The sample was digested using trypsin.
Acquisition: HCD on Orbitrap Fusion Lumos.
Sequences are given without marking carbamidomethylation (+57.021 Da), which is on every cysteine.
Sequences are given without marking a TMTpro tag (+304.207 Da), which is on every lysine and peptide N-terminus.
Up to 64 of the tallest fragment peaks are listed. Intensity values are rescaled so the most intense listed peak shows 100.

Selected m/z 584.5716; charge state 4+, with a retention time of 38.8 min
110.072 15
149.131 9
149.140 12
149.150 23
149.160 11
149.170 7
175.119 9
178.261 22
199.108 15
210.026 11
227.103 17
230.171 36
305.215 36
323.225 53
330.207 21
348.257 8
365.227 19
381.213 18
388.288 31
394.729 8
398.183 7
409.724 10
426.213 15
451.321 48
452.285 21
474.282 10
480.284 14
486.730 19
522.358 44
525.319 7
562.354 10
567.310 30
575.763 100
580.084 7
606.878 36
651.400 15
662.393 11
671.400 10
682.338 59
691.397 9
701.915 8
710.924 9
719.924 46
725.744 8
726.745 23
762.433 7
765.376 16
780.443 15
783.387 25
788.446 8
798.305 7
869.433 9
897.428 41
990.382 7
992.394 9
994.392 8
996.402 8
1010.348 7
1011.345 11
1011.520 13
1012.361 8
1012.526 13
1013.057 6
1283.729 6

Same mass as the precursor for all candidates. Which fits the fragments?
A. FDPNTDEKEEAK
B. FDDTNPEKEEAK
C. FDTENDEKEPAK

B.

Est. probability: 0.99
Explained peaks:
* 305.215 = tag ion
* 451.321 = y1+
* 452.285 = b1+
* 480.284 = y7+++
* 522.358 = y2+
* 567.310 = b2+
* 606.878 = y5++
* 651.400 = y3+
* 662.393 = y6-H2O++
* 671.400 = y6++
* 682.338 = b3+
* 691.397 = internal EKE
* 710.924 = y7-H2O++
* 719.924 = y7++
* 762.433 = y4-H2O+
* 765.376 = b4-H2O+
* 780.443 = y4+
* 783.387 = b4+
* 788.446 = internal PEKE
* 869.433 = a5+
* 897.428 = b5+